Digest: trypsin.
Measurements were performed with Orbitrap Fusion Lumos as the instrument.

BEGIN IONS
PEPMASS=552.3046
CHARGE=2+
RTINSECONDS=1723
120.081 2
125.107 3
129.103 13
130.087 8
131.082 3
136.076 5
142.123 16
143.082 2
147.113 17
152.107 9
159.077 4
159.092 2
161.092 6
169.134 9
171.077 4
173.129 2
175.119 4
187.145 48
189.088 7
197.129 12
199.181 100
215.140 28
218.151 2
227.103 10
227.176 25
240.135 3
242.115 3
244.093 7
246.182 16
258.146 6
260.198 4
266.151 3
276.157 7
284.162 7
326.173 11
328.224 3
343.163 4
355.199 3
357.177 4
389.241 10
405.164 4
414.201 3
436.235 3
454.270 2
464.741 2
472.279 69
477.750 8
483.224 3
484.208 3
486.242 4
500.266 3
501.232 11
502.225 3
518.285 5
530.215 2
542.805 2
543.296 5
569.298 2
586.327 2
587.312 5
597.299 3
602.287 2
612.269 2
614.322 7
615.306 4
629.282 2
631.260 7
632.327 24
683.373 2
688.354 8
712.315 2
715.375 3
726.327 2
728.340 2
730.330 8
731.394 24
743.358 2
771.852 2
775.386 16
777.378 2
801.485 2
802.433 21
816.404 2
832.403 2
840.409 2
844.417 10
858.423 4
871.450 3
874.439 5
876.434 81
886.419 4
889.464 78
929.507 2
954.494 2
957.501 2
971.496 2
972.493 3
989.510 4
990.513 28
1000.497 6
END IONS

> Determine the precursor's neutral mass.
First m/z − 1.00728, then × 2: 1102.595 Da.

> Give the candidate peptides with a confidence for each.
LTSAVNEIEK (confidence 99%)

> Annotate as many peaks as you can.
y1-H2O at 129.103; y1-NH3 at 130.087; internal-SA-CO at 131.082; y1 at 147.113; internal-SA at 159.077; internal-TS-CO at 161.092; internal-TS-H2O at 171.077; a2 at 187.145; internal-TS at 189.088; b2-H2O at 197.129; b2 at 215.140; internal-NE at 244.093; y2-H2O at 258.146; y2 at 276.157; b3-H2O at 284.162; internal-VNE at 343.163; b4-H2O at 355.199; internal-NEI at 357.177; y3 at 389.241; internal-AVNE at 414.201; y8-H2O++ at 436.235; b5-H2O at 454.270; b5 at 472.279; y4 at 518.285; p-H2O++ at 543.296; b6-NH3 at 569.298; b6 at 586.327; y5-H2O at 614.322; y5-NH3 at 615.306; y5 at 632.327; y6 at 731.394; y7 at 802.433; y8-H2O at 871.450; y8 at 889.464; b9 at 957.501; y9 at 990.513

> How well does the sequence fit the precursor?
We calculate m/z 552.3008, so the error is +6.9 ppm.